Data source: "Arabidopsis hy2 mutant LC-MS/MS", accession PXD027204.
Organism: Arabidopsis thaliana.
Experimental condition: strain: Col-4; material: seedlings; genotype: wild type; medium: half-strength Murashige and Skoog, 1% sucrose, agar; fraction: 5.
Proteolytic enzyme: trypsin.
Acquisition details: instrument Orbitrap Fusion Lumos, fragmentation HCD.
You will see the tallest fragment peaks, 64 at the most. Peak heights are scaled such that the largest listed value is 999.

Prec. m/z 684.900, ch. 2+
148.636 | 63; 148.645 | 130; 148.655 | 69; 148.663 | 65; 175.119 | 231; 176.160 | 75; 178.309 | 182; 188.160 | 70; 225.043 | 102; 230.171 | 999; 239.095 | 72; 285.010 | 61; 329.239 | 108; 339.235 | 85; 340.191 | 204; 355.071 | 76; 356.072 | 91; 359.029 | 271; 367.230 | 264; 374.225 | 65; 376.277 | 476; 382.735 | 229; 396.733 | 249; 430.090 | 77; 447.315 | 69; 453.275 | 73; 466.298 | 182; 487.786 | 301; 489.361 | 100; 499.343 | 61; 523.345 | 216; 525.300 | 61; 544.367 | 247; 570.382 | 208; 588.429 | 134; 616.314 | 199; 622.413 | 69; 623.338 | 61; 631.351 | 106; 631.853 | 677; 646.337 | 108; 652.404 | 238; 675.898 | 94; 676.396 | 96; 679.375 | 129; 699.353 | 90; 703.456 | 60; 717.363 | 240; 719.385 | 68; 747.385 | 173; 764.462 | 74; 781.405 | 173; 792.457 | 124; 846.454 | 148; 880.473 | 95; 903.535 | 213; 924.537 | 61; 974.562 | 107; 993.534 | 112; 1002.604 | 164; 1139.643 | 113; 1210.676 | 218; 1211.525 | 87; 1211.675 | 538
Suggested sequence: (tmt)-GSASNTVFK(tmt) (very high)
Modifications: a TMT 6/10/11-plex tag on the N-terminus and a TMT 6/10/11-plex tag on K9; Calculated monoisotopic mass: 1367.7815 Da; Cleavages seen: 6 of 8; Neutral mass: 1367.785 Da
Fragment ions: 376.277 (y1); 523.345 (y2); 622.413 (y3); 924.537 (y6); 374.225 (b2); 646.337 (b5); 747.385 (b6); 846.454 (b7); 719.385 (a6); 675.898 (precursor-H2O(2+)); 230.171 (whole tag); 676.396 (precursor-H2O(2+)+i)
Further peaks fit a co-eluting peptide: (tmt)-HVAEDVLK(tmt) [z=2] - 466.298 (b2); 489.361 (y2); 588.429 (y3); 703.456 (y4); 781.405 (b5); 880.473 (b6); 903.535 (y6); 1002.604 (y7)